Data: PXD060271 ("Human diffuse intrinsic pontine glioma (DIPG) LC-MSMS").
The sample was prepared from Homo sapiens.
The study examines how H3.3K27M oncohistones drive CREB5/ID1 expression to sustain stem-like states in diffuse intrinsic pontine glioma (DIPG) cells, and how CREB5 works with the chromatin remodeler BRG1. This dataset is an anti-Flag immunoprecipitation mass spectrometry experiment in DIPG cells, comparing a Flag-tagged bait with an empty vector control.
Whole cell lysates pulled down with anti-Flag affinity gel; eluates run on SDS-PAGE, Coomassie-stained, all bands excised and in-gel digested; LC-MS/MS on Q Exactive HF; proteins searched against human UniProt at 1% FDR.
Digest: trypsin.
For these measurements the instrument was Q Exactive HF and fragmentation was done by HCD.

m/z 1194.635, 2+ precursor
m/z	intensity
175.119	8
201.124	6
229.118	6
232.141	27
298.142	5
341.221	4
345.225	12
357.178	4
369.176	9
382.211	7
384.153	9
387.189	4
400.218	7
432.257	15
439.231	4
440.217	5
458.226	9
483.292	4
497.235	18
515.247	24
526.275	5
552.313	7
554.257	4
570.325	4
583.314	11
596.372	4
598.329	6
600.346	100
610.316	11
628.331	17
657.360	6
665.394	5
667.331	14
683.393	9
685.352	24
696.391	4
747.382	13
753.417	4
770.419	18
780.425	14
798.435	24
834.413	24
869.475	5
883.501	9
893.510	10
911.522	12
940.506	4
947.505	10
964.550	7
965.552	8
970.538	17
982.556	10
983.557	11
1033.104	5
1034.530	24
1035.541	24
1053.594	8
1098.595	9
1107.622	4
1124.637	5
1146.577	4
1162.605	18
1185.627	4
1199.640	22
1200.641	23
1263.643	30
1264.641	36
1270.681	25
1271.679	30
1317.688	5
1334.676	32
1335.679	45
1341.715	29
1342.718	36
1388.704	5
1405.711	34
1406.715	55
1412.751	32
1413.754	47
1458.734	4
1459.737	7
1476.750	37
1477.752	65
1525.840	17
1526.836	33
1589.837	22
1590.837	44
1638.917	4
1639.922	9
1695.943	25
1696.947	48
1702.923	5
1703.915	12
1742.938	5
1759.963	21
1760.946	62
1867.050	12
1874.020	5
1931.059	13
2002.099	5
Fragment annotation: 175.119 [y1 +R], 232.141 [y2 +G], 345.225 [y3 +L], 432.257 [y4 +S], 600.346 [y6 +PA], 747.382 [y7 +M[Oxidation]], 834.413 [y8 +S], 947.505 [y9 +L], 1034.530 [y10 +S], 1263.643 [y12 +TQ], 1334.676 [y13 +A], 1405.711 [y14 +A], 1476.750 [y15 +A], 1589.837 [y16 +L], 1702.923 [y17 +L], 229.118 [b2 +DL], 387.189 [b4 +SA], 458.226 [b5 +A], 515.247 [b6 +G], 628.331 [b7 +I], 685.352 [b8 +G], 798.435 [b9 +L], 911.522 [b10 +L], 982.556 [b11 +A], 1053.594 [b12 +A], 1124.637 [b13 +A], 583.314 [y6-17], 770.419 [y8-64], 883.501 [y9-64], 970.538 [y10-64], 1098.595 [y11-64], 1199.640 [y12-64], 1270.681 [y13-64], 1341.715 [y14-64], 1412.751 [y15-64], 1458.734 [y15-18], 1459.737 [y15-17], 1525.840 [y16-64], 1638.917 [y17-64], 1695.943 [y18-64], 298.142 [b3-18], 369.176 [b4-18], 440.217 [b5-18], 497.235 [b6-18], 610.316 [b7-18], 780.425 [b9-18], 893.510 [b10-18], 964.550 [b11-18], 201.124 [a2], 657.360 [a8], 1185.627 [prec-17(2+)], 341.221 [internal GIGL], 965.552 [b11-18+i], 983.557 [b11+i], 1035.541 [y10+i], 1200.641 [y12-64+i], 1264.641 [y12+i], 1271.679 [y13-64+i], 1335.679 [y13+i], 1342.718 [y14-64+i], 1406.715 [y14+i], 1413.754 [y15-64+i], 1477.752 [y15+i], 1526.836 [y16-64+i], 1590.837 [y16+i], 1639.922 [y17-64+i], 1696.947 [y18-64+i], 1703.915 [y17+i]
ID: DLSAAGIGLLAAATQSLSM[Oxidation]PASLGR with an M+1 precursor (prob. 90%)
Calculated monoisotopic mass: 2386.2526 Da | Protein match: Matrin-3 (MATR3, P43243) | Residues: 20-44 | Species: Homo sapiens | Order not shown by the fragments: D1-L2, S3-A4, T14-Q15, P20-A21